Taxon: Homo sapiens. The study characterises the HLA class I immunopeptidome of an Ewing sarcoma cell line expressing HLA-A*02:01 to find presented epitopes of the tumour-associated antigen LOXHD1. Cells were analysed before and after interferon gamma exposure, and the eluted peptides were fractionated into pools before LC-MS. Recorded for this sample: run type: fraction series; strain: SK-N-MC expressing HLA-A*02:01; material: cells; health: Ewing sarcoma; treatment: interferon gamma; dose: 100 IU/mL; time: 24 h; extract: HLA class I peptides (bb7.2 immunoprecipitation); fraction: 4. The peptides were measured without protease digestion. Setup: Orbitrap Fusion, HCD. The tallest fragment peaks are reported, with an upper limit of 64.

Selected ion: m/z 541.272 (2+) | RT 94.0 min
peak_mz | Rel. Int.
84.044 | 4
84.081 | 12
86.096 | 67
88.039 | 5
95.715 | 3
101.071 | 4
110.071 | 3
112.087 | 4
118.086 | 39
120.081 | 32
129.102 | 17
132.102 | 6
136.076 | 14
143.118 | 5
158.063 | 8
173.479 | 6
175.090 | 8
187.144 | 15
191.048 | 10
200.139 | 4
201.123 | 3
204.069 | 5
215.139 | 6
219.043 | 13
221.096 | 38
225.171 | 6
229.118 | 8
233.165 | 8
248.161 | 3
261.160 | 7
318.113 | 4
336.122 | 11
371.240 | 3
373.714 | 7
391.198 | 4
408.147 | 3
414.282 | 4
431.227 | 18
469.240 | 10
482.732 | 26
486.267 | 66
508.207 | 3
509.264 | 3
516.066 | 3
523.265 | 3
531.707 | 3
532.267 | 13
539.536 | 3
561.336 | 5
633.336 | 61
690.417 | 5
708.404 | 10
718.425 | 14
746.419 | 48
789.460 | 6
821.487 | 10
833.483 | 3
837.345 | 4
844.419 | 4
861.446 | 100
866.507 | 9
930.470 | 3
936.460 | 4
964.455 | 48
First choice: RLTDFLDCV
Conf.: 0.99
Close rivals: none
Modifications: none
Elemental formula: C47H76N12O15S
Monoisotopic mass: 1080.5274 Da
Backbone bonds with an ion: 6 of 8
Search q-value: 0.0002
Protein: Integrator complex subunit 11 (INTS11, Q5TA45)
Organism: Homo sapiens
Precursor neutral mass: 1080.529 Da
Order taken from the database: R1-T3
Fragment assignments:
* 861.446 = b7
* 86.096 = Imm-L/I
* 486.267 = b4
* 633.336 = b5
* 964.455 = b8
* 746.419 = b6
* 118.086 = y1
* 221.096 = y2
* 120.081 = Imm-F
* 482.732 = b8++
* 431.227 = b7++
* 187.144 = int(LT-CO)
* 718.425 = a6
* 532.267 = prec-H2O++
* 219.043 = int(DC)
* 336.122 = y3
* 191.048 = int(DC-CO)
* 469.240 = b4-NH3
* 229.118 = int(LD)
* 233.165 = int(FL-CO)
* 261.160 = int(FL)
* 373.714 = b6++
* 215.139 = int(LT)
* 88.039 = Imm-D
* 936.460 = a8
* 318.113 = y3-H2O
* 112.087 = Imm-R-NH3
* 844.419 = b7-NH3
* 371.240 = b3
* 201.123 = int(LD-CO)